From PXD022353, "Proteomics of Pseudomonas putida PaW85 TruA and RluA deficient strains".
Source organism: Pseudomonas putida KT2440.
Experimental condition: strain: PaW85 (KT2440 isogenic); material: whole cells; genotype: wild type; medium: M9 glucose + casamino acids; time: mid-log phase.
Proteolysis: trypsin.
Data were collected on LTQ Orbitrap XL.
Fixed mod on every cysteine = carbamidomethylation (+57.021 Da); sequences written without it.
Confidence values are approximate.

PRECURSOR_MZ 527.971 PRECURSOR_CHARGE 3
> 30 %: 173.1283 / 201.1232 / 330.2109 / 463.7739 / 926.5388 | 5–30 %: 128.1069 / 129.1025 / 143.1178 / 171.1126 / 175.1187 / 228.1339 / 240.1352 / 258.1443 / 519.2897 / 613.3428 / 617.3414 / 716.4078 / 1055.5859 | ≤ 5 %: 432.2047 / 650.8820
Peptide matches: {"VTGVAVEPIVDAQRK": "confident"}
Formula: C69H120N20O22; Explained intensity: 85%; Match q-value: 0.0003; Protein: Phosphoserine phosphatase (serB, Q88DB8); Residues: 326-340; Organism: Pseudomonas putida; Neutral mass: 1580.891 Da; Stretches of unproven order: V1-T2, A5-V6, P8-I9, D11-K15
Fragment assignments: y8+ at 926.5388 | a2+ at 173.1283 | y8++ at 463.7739 | b2+ at 201.1232 | y9+ at 1055.5859 | int. GVA at 228.1339 | y6+ at 716.4078 | b3-H2O+ at 240.1352 | y1-H2O+ at 129.1025 | y9-H2O++ at 519.2897 | b3+ at 258.1443 | int. VA at 171.1126 | y11++ at 613.3428 | y5+ at 617.3414 | int. VA-CO at 143.1178